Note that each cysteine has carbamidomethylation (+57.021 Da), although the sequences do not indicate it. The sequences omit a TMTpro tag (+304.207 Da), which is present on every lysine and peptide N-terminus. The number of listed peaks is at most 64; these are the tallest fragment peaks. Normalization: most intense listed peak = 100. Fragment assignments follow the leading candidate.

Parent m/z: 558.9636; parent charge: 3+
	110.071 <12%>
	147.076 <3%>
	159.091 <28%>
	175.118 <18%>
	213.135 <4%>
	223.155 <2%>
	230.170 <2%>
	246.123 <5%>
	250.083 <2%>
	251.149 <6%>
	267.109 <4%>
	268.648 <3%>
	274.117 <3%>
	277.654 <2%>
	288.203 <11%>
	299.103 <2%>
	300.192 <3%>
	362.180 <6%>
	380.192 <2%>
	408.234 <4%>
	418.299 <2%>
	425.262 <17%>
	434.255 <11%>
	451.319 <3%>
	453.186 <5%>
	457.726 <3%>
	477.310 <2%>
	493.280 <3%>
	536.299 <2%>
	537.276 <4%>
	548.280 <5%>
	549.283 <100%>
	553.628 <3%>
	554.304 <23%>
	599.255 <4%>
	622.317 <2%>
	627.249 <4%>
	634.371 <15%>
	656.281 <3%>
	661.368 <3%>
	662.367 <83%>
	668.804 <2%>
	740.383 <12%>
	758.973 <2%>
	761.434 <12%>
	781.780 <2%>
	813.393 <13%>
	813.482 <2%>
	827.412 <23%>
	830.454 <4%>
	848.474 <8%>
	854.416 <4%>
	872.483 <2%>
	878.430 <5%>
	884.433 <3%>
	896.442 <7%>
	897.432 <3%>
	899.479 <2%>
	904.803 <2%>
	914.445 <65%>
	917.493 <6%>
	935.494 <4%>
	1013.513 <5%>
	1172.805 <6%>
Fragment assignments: {"imm. H": 110.071, "imm. W": 159.091, "y1": 175.118, "y3^2": 213.135, "HI-CO internal": 223.155, "SW-CO internal": 246.123, "HI internal": 251.149, "EH internal": 267.109, "y4-H2O^2": 268.648, "SW internal": 274.117, "y4^2": 277.654, "y2": 288.203, "LVS internal": 300.192, "y5-NH3^2": 362.180, "EHI internal": 380.192, "y3-NH3": 408.234, "y3": 425.262, "b1": 434.255, "WEH internal": 453.186, "y7^2": 457.726, "y4-NH3": 537.276, "b2": 549.283, "y4": 554.304, "a3": 634.371, "b3": 662.367, "y5": 740.383, "b4": 761.434, "y6": 827.412, "b5-H2O": 830.454, "b5": 848.474, "y7-H2O": 896.442, "y7": 914.445, "b6-H2O": 917.493, "b6": 935.494, "y8": 1013.513}
Call: EDLVSSWEHIR (99%)
Modifications: only the fixed ones
Theoretical neutral mass: 1673.8698 Da
Precursor error: -0.5 ppm
Organism: Homo sapiens
Neutral mass: 1673.869 Da
Order not shown by the fragments: none

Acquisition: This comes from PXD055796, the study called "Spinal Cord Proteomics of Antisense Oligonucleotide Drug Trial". Species: Homo sapiens. Experimental condition: run type: fraction series; material: spinal cord tissue; extract: high-pH reversed-phase peptide fraction; fraction: 62. Digest: trypsin. Acquisition: HCD on Orbitrap Astral.